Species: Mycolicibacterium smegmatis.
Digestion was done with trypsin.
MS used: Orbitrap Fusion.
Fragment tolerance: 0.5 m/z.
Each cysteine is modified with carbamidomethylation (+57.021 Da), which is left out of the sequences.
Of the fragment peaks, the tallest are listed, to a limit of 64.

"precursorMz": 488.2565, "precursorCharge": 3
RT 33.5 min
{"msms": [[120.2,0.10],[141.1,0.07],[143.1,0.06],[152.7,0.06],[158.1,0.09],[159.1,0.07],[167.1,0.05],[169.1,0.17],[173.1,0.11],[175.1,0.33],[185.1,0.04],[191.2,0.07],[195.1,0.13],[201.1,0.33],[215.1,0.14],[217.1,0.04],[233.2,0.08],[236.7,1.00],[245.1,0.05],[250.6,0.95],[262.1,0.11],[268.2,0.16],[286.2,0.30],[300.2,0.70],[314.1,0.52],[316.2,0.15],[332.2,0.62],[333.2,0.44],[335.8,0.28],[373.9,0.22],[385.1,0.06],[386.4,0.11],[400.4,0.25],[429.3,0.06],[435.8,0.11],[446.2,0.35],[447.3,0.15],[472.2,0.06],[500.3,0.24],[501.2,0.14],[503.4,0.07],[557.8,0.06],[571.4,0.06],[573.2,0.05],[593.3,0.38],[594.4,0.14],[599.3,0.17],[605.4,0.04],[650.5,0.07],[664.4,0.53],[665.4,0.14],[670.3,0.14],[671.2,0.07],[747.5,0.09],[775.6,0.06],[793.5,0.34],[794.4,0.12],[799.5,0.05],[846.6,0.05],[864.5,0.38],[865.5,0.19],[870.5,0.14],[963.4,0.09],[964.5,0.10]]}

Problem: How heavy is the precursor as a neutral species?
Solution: 1461.748 Da, calculated as (m/z − 1.00728) × 3.

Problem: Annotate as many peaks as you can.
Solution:
250.6: b5^2
300.2: b6^2
332.2: b3
664.4: y6
314.1: b3-H2O
333.2: y3
593.3: y5
864.5: y8
446.2: y4
793.5: y7
175.1: y1
335.8: b7^2
400.4: b8^2
500.3: b5
865.5: y8 iso1
599.3: b6
316.2: y3-NH3
870.5: b9
215.1: b4^2
665.4: y6 iso1
670.3: b7
594.4: y5 iso1
195.1: b2
794.4: y7 iso1
435.8: b9^2
262.1: y2
120.2: imm F
158.1: y1-NH3
963.4: y9
671.2: b7 iso1
472.2: a5
571.4: a6
799.5: b8
245.1: y2-NH3

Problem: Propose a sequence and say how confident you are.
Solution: HGHPAVAEAFLASR, confident

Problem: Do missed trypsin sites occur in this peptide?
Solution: No missed cleavages.